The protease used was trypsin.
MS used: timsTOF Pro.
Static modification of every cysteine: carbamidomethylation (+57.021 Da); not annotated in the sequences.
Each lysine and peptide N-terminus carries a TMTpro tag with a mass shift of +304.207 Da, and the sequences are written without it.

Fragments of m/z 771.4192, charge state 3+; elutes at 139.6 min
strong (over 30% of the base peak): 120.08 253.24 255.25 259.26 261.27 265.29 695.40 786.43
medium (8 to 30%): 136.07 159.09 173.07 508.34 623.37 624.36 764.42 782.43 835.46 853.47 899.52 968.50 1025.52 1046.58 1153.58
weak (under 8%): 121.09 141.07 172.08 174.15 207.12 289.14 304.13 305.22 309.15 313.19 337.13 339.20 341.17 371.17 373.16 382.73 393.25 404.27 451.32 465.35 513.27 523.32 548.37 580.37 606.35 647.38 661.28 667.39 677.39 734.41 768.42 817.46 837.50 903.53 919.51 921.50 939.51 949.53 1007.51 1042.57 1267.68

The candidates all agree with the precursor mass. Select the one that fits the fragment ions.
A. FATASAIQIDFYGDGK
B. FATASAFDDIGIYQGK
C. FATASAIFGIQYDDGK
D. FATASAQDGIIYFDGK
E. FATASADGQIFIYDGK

Which one? E, FATASADGQIFIYDGK. In terms of matched b and y ions, the counts are 8 for A, 7 for B, 8 for C, 10 for D and 14 for E.

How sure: secure, 99%
Labelled peaks:
120.08	imm F
136.07	imm Y
451.32	y(1)
508.34	y(2)
523.32	b(2)
606.35	b(3)-H2O
623.37	y(3)
624.36	b(3)
677.39	b(4)-H2O
695.40	b(4)
764.42	b(5)-H2O
768.42	y(4)-H2O
782.43	b(5)
786.43	y(4)
835.46	b(6)-H2O
853.47	b(6)
899.52	y(5)
968.50	b(7)
1007.51	b(8)-H2O
1025.52	b(8)
1046.58	y(6)
1153.58	b(9)